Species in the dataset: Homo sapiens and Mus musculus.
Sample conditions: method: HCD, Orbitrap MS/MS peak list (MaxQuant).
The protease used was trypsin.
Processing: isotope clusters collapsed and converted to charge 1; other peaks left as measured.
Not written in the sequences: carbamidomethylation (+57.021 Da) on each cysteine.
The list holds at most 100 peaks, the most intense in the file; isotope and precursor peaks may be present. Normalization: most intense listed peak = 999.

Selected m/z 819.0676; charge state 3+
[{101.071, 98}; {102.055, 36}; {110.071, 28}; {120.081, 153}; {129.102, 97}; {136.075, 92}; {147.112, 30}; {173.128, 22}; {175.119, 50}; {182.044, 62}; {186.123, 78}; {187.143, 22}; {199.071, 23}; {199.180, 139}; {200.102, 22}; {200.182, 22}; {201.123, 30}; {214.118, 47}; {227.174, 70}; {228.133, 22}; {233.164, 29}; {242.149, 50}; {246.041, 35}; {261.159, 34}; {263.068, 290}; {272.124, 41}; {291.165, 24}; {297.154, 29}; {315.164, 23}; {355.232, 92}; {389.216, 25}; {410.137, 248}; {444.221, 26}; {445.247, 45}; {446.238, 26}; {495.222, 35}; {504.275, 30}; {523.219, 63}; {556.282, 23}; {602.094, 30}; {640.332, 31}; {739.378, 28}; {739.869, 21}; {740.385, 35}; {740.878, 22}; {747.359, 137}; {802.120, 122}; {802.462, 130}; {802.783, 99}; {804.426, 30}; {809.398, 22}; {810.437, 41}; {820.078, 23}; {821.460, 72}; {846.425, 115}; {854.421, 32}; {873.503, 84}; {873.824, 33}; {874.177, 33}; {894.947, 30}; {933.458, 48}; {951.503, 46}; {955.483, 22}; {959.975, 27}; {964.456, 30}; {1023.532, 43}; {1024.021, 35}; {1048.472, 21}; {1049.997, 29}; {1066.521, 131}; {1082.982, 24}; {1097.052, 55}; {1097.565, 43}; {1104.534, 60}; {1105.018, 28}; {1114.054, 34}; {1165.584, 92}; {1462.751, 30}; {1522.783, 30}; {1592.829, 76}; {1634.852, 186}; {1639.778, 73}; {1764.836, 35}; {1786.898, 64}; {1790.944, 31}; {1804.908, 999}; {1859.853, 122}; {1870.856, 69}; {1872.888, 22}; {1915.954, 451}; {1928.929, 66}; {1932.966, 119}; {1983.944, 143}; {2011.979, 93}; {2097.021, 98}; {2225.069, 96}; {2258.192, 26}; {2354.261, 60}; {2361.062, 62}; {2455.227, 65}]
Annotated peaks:
175.119: y1
804.426: y7
951.503: y8
1066.521: y9
1165.584: y10
740.385: y13^2
1592.829: y14
854.421: y15^2
1804.908: y16
1932.966: y17
1023.532: y18^2
1097.052: y19^2
263.068: b2
410.137: b3
523.219: b4
1786.898: y16-H2O
1915.954: y17-NH3
199.071: b2-CH4SO
495.222: a4
173.128: int. SL-CO
201.123: int. SL
228.133: int. LN
233.164: int. FL-CO
242.149: int. LQ
261.159: int. FL
297.154: int. LNS-H2O
315.164: int. LNS
389.216: int. FLQ
101.071: imm Q
120.081: imm F
ID: DM[+15.9949]FLQPDLNSLVDFSTANQKR (confidence 0.99)
Mods: oxidation on M2; Calculated mass: 2454.1849 Da; Mass error: -1.6 ppm; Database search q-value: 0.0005; Neutral mass: 2454.181 Da